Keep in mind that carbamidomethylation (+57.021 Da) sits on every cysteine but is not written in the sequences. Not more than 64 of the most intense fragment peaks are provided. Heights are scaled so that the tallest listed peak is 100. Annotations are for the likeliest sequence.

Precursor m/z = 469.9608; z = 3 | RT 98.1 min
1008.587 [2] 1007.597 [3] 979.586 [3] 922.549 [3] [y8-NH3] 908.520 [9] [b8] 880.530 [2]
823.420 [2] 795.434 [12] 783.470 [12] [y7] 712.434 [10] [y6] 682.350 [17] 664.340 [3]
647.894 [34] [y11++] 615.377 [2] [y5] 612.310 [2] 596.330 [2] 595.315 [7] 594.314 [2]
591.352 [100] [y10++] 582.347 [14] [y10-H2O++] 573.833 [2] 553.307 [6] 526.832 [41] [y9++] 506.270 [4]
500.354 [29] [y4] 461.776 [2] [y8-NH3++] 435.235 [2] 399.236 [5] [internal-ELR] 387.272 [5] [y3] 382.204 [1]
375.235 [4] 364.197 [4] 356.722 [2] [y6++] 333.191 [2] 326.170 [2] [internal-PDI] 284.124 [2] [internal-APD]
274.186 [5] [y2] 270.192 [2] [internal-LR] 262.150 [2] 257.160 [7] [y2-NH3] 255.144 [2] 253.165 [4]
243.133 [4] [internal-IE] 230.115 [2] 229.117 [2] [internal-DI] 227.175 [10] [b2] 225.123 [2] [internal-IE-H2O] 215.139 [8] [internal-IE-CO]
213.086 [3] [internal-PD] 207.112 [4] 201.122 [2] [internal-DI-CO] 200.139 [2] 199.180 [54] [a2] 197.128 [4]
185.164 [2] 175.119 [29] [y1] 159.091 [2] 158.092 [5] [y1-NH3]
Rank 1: LIELRAPDIIVR
Chance of being right: 99%
Modifications: none
Chemical formula: C64H114N18O17
Error: -0.3 ppm
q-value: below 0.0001
Species: Ruegeria pomeroyi
Residues the ladder does not order: L4-R5

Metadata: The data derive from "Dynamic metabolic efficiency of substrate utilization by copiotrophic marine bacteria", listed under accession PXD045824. Species listed for the study: Alteromonas macleodii and Ruegeria pomeroyi DSS-3. Recorded for this sample: strain: DSS-3; material: cells; medium: acetate. The digesting enzyme was trypsin. The instrument was Orbitrap Fusion.